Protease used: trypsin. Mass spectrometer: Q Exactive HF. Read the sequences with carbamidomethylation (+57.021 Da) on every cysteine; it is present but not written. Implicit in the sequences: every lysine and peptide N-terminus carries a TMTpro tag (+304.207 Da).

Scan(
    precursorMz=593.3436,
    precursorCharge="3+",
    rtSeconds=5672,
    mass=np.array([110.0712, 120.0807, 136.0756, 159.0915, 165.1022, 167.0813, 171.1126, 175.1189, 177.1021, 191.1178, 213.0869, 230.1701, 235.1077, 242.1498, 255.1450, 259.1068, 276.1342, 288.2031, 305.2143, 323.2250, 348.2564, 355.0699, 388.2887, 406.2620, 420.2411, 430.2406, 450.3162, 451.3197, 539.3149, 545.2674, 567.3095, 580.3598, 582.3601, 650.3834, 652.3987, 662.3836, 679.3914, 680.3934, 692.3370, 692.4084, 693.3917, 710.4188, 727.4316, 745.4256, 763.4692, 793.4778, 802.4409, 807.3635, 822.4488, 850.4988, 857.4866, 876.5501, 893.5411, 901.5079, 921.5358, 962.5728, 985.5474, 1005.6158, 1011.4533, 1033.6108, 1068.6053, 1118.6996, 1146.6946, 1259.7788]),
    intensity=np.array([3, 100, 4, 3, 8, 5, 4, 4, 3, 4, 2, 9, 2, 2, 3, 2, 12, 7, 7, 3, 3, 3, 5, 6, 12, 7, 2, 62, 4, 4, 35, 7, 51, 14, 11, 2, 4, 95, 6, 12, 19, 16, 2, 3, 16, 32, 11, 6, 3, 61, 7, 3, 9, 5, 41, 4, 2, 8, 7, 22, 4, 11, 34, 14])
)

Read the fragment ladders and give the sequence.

The precursor sits at m/z 593.3436 with charge 3+, so the neutral mass is 1777.009 Da.

y series (read from the C-terminus; start 19.018, water plus a proton):
y1 451.3197: +432.3019 = K(+304.21)
y2 582.3601: +131.0404 = M
y3 710.4188: +128.0587 = Q
y4 857.4866: +147.0678 = F
y(n) 985.5474: +128.0608 = a gap that could be Q, or A + G
Intact peptide (MH+) less the final y ion: 792.47 = an open gap

Starting from a proton (1.007), the b series reads from the N-terminus:
b1 420.2411: +419.2338 = D with the terminal +304.21
b2 567.3095: +147.0684 = F
b3 680.3934: +113.0839 = L/I
b4 793.4778: +113.0844 = L/I
b5 850.4988: +57.0210 = G
b6 921.5358: +71.0370 = A
b7 1068.6053: +147.0695 = F
From the end of the b ladder to the whole peptide (MH+, less water): 691.40 = an open gap

Result: DFLLGAFQMK, 1777.009 Da (calculated). The steps do not tell L from I, so the letters chosen there are not shown by the ladders.

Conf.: 99%
Peak annotations:
120.08: imm(F)
171.11: LG internal
242.15: LGA internal
276.13: FQ internal
305.21: whole tag
420.24: b1
451.32: y1
539.31: a2
567.31: b2
582.36: y2
652.40: a3
662.38: b3-H2O
680.39: b3
692.41: y3-H2O
693.39: y3-NH3
710.42: y3
793.48: b4
850.50: b5
857.49: y4
893.54: a6
921.54: b6
985.55: y6
1068.61: b7